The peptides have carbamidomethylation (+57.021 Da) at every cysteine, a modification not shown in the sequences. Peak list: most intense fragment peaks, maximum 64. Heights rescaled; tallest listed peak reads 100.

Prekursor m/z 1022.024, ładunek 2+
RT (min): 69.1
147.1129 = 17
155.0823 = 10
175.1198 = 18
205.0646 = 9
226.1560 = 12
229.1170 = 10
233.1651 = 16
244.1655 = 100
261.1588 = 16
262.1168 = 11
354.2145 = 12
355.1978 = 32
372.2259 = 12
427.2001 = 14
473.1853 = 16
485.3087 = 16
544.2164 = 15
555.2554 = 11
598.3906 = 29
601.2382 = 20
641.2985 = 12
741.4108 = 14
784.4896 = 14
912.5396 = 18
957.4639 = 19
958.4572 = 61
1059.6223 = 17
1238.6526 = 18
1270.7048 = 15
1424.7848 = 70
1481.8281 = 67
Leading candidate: ATGGM(ox)GAGPGPNFQSVLLQPK 99%
Elemental formula: C89H143N25O28S
Calculated mass: 2042.0255 Da
Share of listed intensity explained: 75%
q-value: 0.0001
Protein: V-type proton ATPase subunit C (PANT1444_LOCUS6060, A0A7S0ECA4)
Order not fixed by the main ion series: A1-A7, P9-G10, P11-N12, S15-V16
Fragment ions:
147.1129 = 17 y1+
155.0823 = 10 b2-H2O+
175.1198 = 18 n/a
205.0646 = 9 int GM(ox)
226.1560 = 12 y2-H2O+
229.1170 = 10 n/a
233.1651 = 16 n/a
244.1655 = 100 y2+
261.1588 = 16 n/a
262.1168 = 11 int NF
354.2145 = 12 y3-H2O+
355.1978 = 32 y3-NH3+
372.2259 = 12 y3+
427.2001 = 14 n/a
473.1853 = 16 b6-H2O+
485.3087 = 16 y4+
544.2164 = 15 b7-H2O+
555.2554 = 11 b8-CH4SO+
598.3906 = 29 y5+
601.2382 = 20 b8-H2O+
641.2985 = 12 n/a
741.4108 = 14 y14++
784.4896 = 14 y7+
912.5396 = 18 y8+
957.4639 = 19 n/a
958.4572 = 61 n/a
1059.6223 = 17 y9+
1238.6526 = 18 n/a
1270.7048 = 15 y11+
1424.7848 = 70 y13+
1481.8281 = 67 y14+

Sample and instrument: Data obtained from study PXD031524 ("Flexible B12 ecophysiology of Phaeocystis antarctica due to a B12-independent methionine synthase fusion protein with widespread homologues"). Source species: Phaeocystis antarctica. Enzyme: trypsin. Instrument = Q Exactive.